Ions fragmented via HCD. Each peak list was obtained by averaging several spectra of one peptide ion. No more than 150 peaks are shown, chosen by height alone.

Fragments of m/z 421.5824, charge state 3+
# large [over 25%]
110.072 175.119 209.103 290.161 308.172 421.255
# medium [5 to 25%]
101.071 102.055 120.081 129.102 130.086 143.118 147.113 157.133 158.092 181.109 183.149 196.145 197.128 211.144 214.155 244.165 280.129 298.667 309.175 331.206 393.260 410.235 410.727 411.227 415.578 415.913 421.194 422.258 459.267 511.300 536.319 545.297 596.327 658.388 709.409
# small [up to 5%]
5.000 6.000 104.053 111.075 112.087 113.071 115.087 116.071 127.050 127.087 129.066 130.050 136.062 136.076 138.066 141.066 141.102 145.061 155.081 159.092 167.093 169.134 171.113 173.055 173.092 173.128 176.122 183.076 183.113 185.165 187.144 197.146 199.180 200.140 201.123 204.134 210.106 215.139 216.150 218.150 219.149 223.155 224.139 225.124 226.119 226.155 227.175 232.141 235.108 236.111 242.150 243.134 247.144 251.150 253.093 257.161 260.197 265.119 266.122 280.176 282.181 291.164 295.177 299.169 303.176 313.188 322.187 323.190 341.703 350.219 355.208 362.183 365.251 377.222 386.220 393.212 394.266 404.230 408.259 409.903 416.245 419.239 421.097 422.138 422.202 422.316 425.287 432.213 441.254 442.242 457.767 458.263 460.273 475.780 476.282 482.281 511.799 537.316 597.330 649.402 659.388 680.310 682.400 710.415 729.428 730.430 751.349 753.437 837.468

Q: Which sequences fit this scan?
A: QLALQLHQVGR
Estimated probability: 0.99

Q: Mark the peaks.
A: y1 at 175.119, y2 at 232.141, y3 at 331.206, y4 at 459.267, y5 at 596.327, y5++ at 298.667, y6 at 709.409, y6++ at 355.208, y7 at 837.468, y7++ at 419.239, y8++ at 475.780, y9++ at 511.300, b2 at 242.150, b3 at 313.188, y1-NH3 at 158.092, y4-H2O at 441.254, y4-NH3 at 442.242, y7-NH3++ at 410.727, b2-H2O at 224.139, b2-NH3 at 225.124, b3-H2O at 295.177, b4-H2O at 408.259, b5-H2O at 536.319, b6-H2O at 649.402, b8-H2O++ at 457.767, a1 at 101.071, a2 at 214.155, precursor-H2O+++ at 415.578, Imm-H at 110.072, Imm-R-NH3 at 112.087, Imm-H 13C at 111.075, y1 13C at 176.122, y5++ 13C at 299.169, y7-NH3++ 13C at 411.227, precursor-H2O+++ 13C at 415.913, precursor-H2O+++ 13C2 at 416.245, y4 13C at 460.273, y8++ 13C at 476.282, y9++ 13C at 511.799, b5-H2O 13C at 537.316, y5 13C at 597.330, y6 13C at 710.415

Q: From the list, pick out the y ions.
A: y1, y2, y3, y4, y5, y6, y7, y8 and y9.

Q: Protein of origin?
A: Chaperedoxin (cnoX, P77395), residues 221 to 231.

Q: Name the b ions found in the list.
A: b2 and b3.

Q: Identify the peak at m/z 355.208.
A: m/z 355.208 = y6++; the last 6 residues (LHQVGR), charge 2+.